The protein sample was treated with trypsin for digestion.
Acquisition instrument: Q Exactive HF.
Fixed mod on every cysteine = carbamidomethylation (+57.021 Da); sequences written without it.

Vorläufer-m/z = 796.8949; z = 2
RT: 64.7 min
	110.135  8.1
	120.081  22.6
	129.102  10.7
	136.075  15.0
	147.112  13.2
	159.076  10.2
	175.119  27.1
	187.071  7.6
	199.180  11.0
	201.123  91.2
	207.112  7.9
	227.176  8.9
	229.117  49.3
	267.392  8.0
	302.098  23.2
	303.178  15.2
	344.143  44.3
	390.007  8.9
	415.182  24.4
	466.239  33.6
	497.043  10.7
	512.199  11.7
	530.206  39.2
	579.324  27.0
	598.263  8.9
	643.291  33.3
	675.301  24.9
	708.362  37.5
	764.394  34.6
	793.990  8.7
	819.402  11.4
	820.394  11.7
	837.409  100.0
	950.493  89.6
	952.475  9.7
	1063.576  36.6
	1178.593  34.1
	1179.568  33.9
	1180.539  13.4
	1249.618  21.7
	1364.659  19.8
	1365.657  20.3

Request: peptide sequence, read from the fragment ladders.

Precursor neutral mass is 1591.775 Da (m/z 796.8949, charge state 2+).

y fragments, read from the C-terminus, starting with one water and one proton (19.018):
y1 175.119: +156.101 = R
y2 303.178: +128.059 = Q
y3 466.239: +163.061 = Y
y4 579.324: +113.085 = L/I
y5 708.362: +129.038 = E
y6 837.409: +129.047 = E
y7 950.493: +113.084 = L/I
y8 1063.576: +113.083 = L/I
y9 1178.593: +115.017 = D
y? 1364.659: +186.066 = a gap consistent with W, or A + D, or E + G
MH+ minus the last y ion: 228.12 = a gap consistent with D + L/I, or E + V

b ladder, starting at 1.007 for a proton, read from the N-terminus:
b2 229.117: +228.110 = a gap consistent with D + L/I, or E + V, or M + P
b3 344.143: +115.026 = D
b4 415.182: +71.039 = A
b5 530.206: +115.024 = D
b6 643.291: +113.085 = L/I

That gives [228.110]DADLLEELYQR; these steps do not settle the rest. I and L are not distinguished.

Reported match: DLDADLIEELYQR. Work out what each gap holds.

DL weighs 228.111, for the gap of 228.110.
Calculated mass 1591.773 Da; observed 1591.775 Da.

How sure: almost certain
Peak assignments: immonium Y at 136.075; int. DA-CO at 159.076; y1 at 175.119; int. DA at 187.071; int. LI-CO at 199.180; a2 at 201.123; int. LI at 227.176; b2 at 229.117; int. DAD at 302.098; y2 at 303.178; b3 at 344.143; b4 at 415.182; y3 at 466.239; b5-H2O at 512.199; b5 at 530.206; y4 at 579.324; b6 at 643.291; y5 at 708.362; y6-H2O at 819.402; y6 at 837.409; y7 at 950.493; y8 at 1063.576; y9 at 1178.593; y11 at 1364.659; y11 isotope at 1365.657